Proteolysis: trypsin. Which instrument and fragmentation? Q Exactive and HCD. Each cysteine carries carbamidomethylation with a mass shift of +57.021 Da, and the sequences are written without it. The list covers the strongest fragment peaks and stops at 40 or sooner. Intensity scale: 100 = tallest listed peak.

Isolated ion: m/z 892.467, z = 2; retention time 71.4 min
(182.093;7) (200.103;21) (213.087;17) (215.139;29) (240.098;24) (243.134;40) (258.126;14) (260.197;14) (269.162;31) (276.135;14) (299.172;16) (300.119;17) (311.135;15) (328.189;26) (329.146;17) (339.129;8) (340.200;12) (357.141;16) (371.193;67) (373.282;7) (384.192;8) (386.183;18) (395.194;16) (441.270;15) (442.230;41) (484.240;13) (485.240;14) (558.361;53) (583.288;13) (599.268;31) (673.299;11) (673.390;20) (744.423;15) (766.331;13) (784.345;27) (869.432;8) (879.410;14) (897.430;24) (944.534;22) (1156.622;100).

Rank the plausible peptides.
LEQAWPDSLADGQLIK, 99%

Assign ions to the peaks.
[(200.103, "internal QA"), (213.087, "internal PD"), (215.139, "a2"), (243.134, "b2"), (258.126, "internal AW"), (260.197, "y2"), (299.172, "internal GQL"), (300.119, "internal PDS"), (311.135, "internal EQA-H2O"), (329.146, "internal EQA"), (371.193, "b3"), (373.282, "y3"), (386.183, "internal QAW"), (442.230, "b4"), (484.240, "internal PDSLA"), (558.361, "y5"), (599.268, "internal PDSLAD"), (673.390, "y6"), (744.423, "y7"), (944.534, "y9"), (1156.622, "y11")]

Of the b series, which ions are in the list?
b2, b3 and b4.